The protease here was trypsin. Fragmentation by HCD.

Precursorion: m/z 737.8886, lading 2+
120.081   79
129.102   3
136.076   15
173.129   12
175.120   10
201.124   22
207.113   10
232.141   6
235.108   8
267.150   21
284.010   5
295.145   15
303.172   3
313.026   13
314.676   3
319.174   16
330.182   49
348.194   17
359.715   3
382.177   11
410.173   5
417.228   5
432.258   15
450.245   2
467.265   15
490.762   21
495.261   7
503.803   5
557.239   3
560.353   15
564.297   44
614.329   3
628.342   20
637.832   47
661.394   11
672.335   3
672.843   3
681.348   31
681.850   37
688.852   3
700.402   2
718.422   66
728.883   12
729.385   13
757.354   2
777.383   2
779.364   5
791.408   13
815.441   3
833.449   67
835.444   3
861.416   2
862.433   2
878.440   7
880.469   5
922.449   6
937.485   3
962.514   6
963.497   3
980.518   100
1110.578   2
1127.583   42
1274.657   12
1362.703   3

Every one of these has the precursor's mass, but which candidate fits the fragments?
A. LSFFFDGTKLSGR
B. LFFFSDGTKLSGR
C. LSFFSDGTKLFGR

Option A. Ion types: b and y; matched: 21 for A, 12 for B and 12 for C.

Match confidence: very strong
Fragment matches:
immonium F 120.081
a2 173.129
y1 175.120
b2 201.124
internal SF-CO 207.113
y2 232.141
internal SF 235.108
internal FF-CO 267.150
internal FF 295.145
y3 319.174
b3-H2O 330.182
b3 348.194
y7²⁺ 359.715
internal SFF 382.177
internal FFD 410.173
y8²⁺ 417.228
y4 432.258
a4 467.265
y9²⁺ 490.762
b4 495.261
internal FFFD 557.239
y5 560.353
y10²⁺ 564.297
y11²⁺ 637.832
y6 661.394
y12²⁺ 681.348
y12²⁺ isotope 681.850
y7 718.422
prec-H2O²⁺ 728.883
prec-H2O²⁺ isotope 729.385
b6 757.354
y8-H2O 815.441
y8 833.449
y9-H2O 962.514
y9-NH3 963.497
y9 980.518
y10 1127.583
y11 1274.657